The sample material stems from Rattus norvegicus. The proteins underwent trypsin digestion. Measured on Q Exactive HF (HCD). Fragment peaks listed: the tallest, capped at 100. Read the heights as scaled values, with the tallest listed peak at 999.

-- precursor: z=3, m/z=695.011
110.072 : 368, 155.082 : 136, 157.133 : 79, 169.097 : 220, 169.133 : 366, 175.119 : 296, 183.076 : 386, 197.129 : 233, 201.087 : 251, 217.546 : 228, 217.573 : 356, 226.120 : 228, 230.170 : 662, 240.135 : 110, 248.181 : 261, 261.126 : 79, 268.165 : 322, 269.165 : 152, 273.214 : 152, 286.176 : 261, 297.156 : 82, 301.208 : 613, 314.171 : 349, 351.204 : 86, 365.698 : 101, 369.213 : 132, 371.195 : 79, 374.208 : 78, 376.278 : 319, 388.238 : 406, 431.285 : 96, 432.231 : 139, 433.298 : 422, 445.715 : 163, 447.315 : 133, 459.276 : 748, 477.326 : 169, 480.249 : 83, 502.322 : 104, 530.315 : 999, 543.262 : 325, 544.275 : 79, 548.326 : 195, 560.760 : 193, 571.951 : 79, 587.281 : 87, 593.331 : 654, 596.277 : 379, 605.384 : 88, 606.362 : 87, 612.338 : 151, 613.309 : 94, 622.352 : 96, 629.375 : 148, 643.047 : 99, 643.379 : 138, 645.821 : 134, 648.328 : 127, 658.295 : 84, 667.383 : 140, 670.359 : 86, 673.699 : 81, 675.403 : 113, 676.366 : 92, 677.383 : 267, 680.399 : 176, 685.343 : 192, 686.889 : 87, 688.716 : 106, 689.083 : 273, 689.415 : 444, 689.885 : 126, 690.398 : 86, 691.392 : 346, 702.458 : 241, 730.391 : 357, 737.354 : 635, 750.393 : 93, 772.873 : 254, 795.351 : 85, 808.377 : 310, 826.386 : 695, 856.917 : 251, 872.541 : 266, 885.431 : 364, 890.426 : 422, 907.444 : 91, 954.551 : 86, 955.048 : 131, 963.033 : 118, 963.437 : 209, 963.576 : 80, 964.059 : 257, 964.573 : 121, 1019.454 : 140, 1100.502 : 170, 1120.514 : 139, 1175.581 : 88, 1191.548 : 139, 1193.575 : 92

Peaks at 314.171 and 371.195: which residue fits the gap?
Between the peaks lies a gap of 57.024, matching glycine (G), for which the residue mass is 57.021.

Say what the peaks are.
H immonium 110.072 | y1 175.119 | b2-H2O 183.076 | b2 201.087 | int(GPA) 226.120 | int(PAA) 240.135 | int(LGP) 268.165 | a3 286.176 | int(GPAA) 297.156 | b3 314.171 | b4 371.195 | int(PYL) 374.208 | y5 543.262 | int(PYLHH) 648.328 | y6 658.295 | y13++ 737.354 | y14++ 772.873 | y8 826.386 | y16++ 856.917 | y17++ 885.431 | y9 963.437 | y10 1100.502

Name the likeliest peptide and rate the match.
{"(+42.01)-SALGPAAPYLHHPADSHSGR": "99%"}

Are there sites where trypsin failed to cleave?
No missed cleavages.

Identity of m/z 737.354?
m/z 737.354 represents y13++, namely the last 13 residues (PYLHHPADSHSGR), charge 2+.

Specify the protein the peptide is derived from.
COMM domain-containing protein 5 (Commd5, G3V6K0), residues 2 to 21.